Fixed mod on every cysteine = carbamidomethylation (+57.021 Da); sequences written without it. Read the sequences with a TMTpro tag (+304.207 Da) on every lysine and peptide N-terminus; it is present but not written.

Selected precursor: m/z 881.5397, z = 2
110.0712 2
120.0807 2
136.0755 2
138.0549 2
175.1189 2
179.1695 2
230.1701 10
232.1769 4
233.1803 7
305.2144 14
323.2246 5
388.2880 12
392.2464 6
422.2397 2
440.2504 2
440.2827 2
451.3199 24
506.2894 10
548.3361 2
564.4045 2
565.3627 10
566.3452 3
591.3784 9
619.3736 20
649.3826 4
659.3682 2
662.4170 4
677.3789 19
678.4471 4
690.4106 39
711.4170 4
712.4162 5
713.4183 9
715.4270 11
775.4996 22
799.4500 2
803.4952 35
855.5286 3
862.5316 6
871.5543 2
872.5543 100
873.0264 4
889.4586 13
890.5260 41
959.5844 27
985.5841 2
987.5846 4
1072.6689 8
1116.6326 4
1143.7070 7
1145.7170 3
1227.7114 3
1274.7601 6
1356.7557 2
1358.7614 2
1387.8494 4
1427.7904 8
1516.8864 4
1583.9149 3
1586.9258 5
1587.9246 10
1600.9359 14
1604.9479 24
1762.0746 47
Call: SNLALSPPLNK
Conf.: 99%
Mods: only the fixed ones; Elemental formula: C67[13C]14H138N16[15N]4O22; Monoisotopic mass: 1761.0646 Da; Share of listed intensity explained: 67%; Bond coverage: 10 of 10; Source protein: Intraflagellar transport protein 22 homolog (Ift22, Q5FVJ7); Species: Rattus norvegicus; Measured neutral mass: 1761.065 Da
Peak assignments:
451.3199 y1
565.3627 y2
678.4471 y3
775.4996 y4
872.5543 y5
959.5844 y6
1072.6689 y7
1143.7070 y8
392.2464 b1
506.2894 b2
619.3736 b3
690.4106 b4
803.4952 b5
890.5260 b6
987.5846 b7
548.3361 y2-NH3
855.5286 y5-NH3
591.3784 a3
662.4170 a4
862.5316 a6
873.0264 precursor-NH3++
1762.0746 precursor
422.2397 internal PPLN
305.2144 whole tag

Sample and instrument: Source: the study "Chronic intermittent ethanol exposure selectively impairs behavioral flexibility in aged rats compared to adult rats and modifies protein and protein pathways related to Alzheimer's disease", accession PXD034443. The sample comes from Rattus norvegicus. Recorded for this sample: material: hippocampus; time: aged (70 weeks old at start); tmt mix: ethanol gavage and water gavage rats; fraction: 15. Proteins were cut into peptides with trypsin. Mass spectrometer: Q Exactive HF.